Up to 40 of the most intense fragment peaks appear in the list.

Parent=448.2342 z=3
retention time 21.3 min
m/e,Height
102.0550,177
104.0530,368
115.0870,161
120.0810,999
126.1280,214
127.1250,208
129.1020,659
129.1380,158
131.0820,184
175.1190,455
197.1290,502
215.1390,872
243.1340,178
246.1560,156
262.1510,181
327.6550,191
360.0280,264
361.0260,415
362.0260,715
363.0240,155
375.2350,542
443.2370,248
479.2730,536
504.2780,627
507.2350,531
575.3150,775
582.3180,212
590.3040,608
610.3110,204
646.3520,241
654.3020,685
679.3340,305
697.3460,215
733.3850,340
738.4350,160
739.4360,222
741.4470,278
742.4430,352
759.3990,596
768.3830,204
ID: RPPAGMSAAELSR (99%)
Modifications: none
Chemical formula: C55H95N19O18S
Calculated mass: 1341.6823 Da
Error: -1.2 ppm
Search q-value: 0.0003
Protein: ESX-3 secretion system protein EccC3 (eccC3, P9WNA9)
Fragment ions: 175.12 is y1 +R | 262.15 is y2 +S | 375.24 is y3 +L | 504.28 is y4 +E | 575.32 is y5 +A | 646.35 is y6 +A | 733.39 is y7 +S | 479.27 is b5 | 610.31 is b6 +M | 697.35 is b7 +S | 768.38 is b8 +A | 679.33 is b7-H2O | 582.32 is a6 | 102.06 is Imm-E | 104.05 is Imm-M

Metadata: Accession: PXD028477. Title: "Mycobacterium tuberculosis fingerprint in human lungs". The study's record names Homo sapiens and Mycobacterium tuberculosis H37Rv. Experimental condition: material: exhaled breath condensate; extract: total protein, trypsin digest. Digestion: trypsin. Instrument: Q Exactive HF-X.